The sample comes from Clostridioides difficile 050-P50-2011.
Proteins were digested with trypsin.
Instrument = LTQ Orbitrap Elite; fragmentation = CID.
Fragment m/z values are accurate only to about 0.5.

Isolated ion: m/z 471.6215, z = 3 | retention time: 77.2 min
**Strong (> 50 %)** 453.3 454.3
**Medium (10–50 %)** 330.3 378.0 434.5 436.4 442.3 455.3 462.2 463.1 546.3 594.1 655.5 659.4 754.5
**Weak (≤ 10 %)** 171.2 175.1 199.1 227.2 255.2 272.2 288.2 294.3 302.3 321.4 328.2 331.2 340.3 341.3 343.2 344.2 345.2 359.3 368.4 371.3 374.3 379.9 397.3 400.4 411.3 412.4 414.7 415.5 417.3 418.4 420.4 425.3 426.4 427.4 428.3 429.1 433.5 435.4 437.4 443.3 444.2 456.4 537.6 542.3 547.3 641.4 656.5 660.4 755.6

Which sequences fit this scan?
LIIPAFVLEELR, 0.99

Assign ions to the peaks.
y1+ 175.1, b2+ 227.2, y2+ 288.2, y5++ 330.3, b3+ 340.3, b7++ 378.0, y6++ 379.9, y3+ 417.3, y3+ iso1 418.4, b8++ 434.5, y7++ 453.3, y4+ 546.3, y4+ iso1 547.3, y10++ 594.1, b6+ 655.5, b6+ iso1 656.5, y5+ 659.4, y5+ iso1 660.4, b7+ 754.5, b7+ iso1 755.6

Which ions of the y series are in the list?
y1, y2, y3, y4, y5, y6, y7 and y10.

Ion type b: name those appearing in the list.
b2, b3, b6, b7 and b8.

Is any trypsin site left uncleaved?
There are none.

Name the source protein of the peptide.
Membrane protein (SAMEA1710456_03239, A0AAX3H391), residues 196 to 207 (shared; other genes: 2).